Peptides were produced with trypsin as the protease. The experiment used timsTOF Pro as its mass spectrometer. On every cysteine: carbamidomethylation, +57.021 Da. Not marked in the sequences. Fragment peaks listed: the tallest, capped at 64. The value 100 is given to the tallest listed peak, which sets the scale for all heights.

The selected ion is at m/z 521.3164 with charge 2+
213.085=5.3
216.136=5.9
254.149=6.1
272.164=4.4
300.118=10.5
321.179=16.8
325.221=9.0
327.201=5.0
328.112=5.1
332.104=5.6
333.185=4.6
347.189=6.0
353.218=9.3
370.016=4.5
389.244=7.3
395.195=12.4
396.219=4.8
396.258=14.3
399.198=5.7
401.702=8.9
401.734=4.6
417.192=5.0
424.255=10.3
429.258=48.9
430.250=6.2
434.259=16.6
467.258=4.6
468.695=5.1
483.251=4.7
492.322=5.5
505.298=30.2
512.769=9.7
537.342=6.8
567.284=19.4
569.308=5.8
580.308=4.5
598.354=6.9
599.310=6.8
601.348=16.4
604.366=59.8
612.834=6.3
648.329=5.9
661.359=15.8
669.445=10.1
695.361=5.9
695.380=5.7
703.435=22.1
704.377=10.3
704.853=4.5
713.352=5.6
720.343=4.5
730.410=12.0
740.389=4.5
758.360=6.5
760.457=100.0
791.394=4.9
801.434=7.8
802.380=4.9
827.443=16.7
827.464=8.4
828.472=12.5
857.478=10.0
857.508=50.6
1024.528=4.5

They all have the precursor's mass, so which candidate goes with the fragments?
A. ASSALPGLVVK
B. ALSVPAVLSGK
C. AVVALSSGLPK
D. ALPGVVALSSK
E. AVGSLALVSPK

D.

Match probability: 99%
Labelled peaks:
m/z 760.457: y8
m/z 604.366: y6
m/z 857.508: y9
m/z 429.258: y9^2
m/z 505.298: y5
m/z 703.435: y7
m/z 321.179: y3
m/z 434.259: y4
m/z 424.255: int. PGVVA
m/z 353.218: int. PGVV
m/z 537.342: b6
m/z 254.149: int. PGV
m/z 216.136: y2-18
m/z 327.201: int. GVVA